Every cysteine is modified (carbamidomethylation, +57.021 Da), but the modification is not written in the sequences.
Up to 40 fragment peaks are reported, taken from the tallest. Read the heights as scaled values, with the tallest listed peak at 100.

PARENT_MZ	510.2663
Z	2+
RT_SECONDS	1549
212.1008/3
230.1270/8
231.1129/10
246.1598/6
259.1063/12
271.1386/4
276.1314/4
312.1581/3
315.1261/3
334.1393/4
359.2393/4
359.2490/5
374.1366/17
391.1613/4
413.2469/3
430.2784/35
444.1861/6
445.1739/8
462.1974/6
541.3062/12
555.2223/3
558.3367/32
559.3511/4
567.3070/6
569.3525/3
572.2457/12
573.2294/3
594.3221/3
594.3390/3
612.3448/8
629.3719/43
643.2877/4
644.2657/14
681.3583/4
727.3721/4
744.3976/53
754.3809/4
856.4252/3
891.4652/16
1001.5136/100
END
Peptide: QFDAQAIAR
Estimated confidence: confident
Chemical formula: C44H70N14O14
Calculated monoisotopic mass: 1018.5196 Da
Error: -1.5 ppm
Precursor neutral mass: 1018.518 Da
Residues the ladder does not order: I7-R9
Labelled peaks: [(359.2393, "y3"), (430.2784, "y4"), (558.3367, "y5"), (629.3719, "y6"), (744.3976, "y7"), (891.4652, "y8"), (276.1314, "b2"), (391.1613, "b3"), (462.1974, "b4"), (413.2469, "y4-NH3"), (541.3062, "y5-NH3"), (612.3448, "y6-NH3"), (727.3721, "y7-NH3"), (259.1063, "b2-NH3"), (374.1366, "b3-NH3"), (444.1861, "b4-H2O"), (445.1739, "b4-NH3"), (572.2457, "b5-H2O"), (573.2294, "b5-NH3"), (643.2877, "b6-H2O"), (644.2657, "b6-NH3"), (271.1386, "internal AQA"), (334.1393, "internal FDA")]

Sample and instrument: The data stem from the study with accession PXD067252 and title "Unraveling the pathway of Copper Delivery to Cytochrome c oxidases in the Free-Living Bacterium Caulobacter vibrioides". Organism of origin: Caulobacter vibrioides NA1000. Sample conditions: strain: NA1000; material: whole cells. Protease used: trypsin. The mass spectrometer used for acquisition was timsTOF Pro.